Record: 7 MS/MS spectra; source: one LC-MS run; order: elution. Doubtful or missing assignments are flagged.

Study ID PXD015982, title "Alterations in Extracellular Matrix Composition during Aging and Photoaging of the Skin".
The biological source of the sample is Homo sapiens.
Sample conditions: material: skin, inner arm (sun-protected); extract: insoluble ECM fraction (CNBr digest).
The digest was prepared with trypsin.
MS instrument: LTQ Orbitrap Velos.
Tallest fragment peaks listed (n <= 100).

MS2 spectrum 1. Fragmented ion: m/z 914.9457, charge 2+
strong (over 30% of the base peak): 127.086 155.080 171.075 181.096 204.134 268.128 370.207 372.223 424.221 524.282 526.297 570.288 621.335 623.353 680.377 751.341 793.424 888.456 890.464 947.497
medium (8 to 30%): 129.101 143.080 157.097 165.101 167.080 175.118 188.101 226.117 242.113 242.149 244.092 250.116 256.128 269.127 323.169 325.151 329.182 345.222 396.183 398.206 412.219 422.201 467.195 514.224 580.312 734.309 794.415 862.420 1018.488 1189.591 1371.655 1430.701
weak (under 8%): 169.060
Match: VGP[Oxidation]P[Oxidation]GP[Oxidation]SGNAGPP[Oxidation]GPPGPAGK
Reliability: leaning
Observed mass: 1827.877 Da
Interpreted peaks:
129.101  a2+
157.097  b2+
204.134  y2+
226.117  int. AGP
242.149  a3+
268.128  int. GPP[Oxidation]
323.169  int. PGPA
325.151  int. GPP[Oxidation]G
372.223  y4+
412.219  y5-NH3+
422.201  b5-H2O+
526.297  y6+
623.353  y7+
680.377  y8+
793.424  y9+
890.464  y10+
947.497  y11+
1189.591  y14+
1371.655  y16-H2O+

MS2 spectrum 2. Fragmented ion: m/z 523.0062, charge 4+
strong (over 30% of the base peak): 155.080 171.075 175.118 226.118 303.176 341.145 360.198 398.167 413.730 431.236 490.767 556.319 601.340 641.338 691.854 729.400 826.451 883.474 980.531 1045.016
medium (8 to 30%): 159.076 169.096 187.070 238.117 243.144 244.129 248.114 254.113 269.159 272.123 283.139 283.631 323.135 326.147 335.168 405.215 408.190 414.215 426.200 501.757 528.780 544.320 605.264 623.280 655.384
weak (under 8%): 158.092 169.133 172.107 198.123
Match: GSP[Oxidation]GADGPAGAPGTPGPQGIAGQR
Reliability: doubtful
Close rivals: GSPGADGPAGAP[Oxidation]GTPGPQGIAGQR, doubtful
Observed mass: 2087.996 Da
Interpreted peaks under the best match:
155.080  int. GP
158.092  y1-NH3+
159.076  int. GT
169.096  int. PA
171.075  int. P[Oxidation]G
175.118  y1+
187.070  int. AD
198.123  int. PQ-CO
226.118  int. PQ
283.139  int. GPQ
303.176  y2+
341.145  int. ADGP
360.198  y3+
405.215  y8-NH3++
413.730  y8++
431.236  y4+
490.767  y10++
544.320  y5+
601.340  y6+
729.400  y7+
826.451  y8+
883.474  y9+
980.531  y10+

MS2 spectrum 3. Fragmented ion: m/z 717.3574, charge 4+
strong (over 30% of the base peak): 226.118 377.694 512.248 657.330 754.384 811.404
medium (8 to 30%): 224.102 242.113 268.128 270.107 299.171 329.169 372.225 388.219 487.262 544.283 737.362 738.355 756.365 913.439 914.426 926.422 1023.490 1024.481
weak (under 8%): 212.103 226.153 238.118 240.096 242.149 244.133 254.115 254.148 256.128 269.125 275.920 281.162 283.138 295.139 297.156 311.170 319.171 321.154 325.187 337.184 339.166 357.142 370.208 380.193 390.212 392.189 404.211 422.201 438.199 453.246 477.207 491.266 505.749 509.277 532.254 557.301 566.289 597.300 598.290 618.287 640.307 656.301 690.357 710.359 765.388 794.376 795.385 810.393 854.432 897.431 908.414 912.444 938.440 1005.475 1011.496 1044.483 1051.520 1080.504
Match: GDAGAPGERGPPGLAGAP[Oxidation]GLRGGAGPP[Oxidation]GPEGGK
Reliability: doubtful
Close rivals: GDAGAP[Oxidation]GERGPPGLAGAPGLRGGAGPP[Oxidation]GPEGGK, doubtful; GDAGAPGERGPP[Oxidation]GLAGAPGLRGGAGPP[Oxidation]GPEGGK, doubtful
Observed mass: 2865.400 Da
Interpreted peaks under the best match:
244.133  y5++
329.169  y7++
377.694  y8++
487.262  y5+
544.283  y6+
640.307  y7-NH3+
657.330  y7+
737.362  y8-NH3+
754.384  y8+
794.376  y9-NH3+
811.404  y9+

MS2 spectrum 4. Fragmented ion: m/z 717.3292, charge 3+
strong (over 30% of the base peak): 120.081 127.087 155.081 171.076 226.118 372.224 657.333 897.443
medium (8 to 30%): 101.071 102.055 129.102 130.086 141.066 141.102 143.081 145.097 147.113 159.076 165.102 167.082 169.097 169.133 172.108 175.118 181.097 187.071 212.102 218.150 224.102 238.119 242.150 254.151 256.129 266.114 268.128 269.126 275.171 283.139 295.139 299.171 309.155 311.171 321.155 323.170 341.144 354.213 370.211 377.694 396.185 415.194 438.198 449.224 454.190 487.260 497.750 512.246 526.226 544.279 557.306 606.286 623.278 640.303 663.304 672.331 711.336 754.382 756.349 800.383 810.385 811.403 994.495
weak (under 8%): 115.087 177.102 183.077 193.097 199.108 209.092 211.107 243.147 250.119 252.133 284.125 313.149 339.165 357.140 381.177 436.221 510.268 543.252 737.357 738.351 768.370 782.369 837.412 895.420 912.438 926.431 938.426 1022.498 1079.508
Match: unidentified
Observed mass: 2148.966 Da

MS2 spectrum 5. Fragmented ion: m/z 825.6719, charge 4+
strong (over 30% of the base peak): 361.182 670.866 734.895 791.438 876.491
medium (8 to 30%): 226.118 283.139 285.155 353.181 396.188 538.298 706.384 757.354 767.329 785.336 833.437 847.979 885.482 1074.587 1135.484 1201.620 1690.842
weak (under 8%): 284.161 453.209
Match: GPSGEAGTAGPP[Oxidation]GTP[Oxidation]GPQGLLGAP[Oxidation]GILGLP[Oxidation]GSRGER
Reliability: doubtful
Observed mass: 3298.658 Da
Interpreted peaks:
226.118  int. PQ
283.139  int. GPQ
284.161  int. P[Oxidation]GI
361.182  y3+
396.188  int. P[Oxidation]GPQ
453.209  int. P[Oxidation]GPQG
670.866  y13++
706.384  y14++
734.895  y15++
757.354  y7-NH3+
767.329  b10-H2O+
785.336  b10+
791.438  y16++
847.979  y17++
876.491  y18++

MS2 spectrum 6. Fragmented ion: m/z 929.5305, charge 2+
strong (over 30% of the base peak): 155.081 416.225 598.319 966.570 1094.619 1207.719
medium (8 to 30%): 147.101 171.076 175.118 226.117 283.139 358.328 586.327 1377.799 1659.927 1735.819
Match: TPGPQGLLGAPGILGLPGSR
Reliability: fairly confident
Modified residues: none
Theoretical neutral mass: 1857.0472 Da
From protein: Collagen alpha-2(I) chain (COL1A2, P08123)
Position in protein: 860-879
Observed mass: 1857.046 Da
Peptide ends: one end was not made by the enzyme
Interpreted peaks:
155.081  int. PG
175.118  y1+
226.117  int. PQ
283.139  int. GPQ
416.225  y4+
586.327  y6+
966.570  y10+
1094.619  y12+
1207.719  y13+
1377.799  y15+
1659.927  y18+

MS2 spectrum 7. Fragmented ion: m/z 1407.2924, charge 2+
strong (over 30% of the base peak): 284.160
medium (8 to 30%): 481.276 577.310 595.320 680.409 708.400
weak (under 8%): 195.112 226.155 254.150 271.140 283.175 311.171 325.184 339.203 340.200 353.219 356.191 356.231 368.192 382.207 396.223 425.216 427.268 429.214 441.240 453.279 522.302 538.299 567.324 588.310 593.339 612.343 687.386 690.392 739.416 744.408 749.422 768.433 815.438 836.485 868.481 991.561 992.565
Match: AAQFGLVGAAGLGGLGVGGLGVPGVGGLGGIPPA
Reliability: tentative
Observed mass: 2812.570 Da
Interpreted peaks:
195.112  int. PP
254.150  int. GVP
271.140  b3+
284.160  y3+
311.171  int. GVPG
325.184  int. GGIP
353.219  int. VPGV
368.192  int. PGVGG
481.276  int. PGVGGL
588.310  b6+
687.386  b7+
744.408  b8+
815.438  b9+
868.481  b10-H2O+
991.561  y12+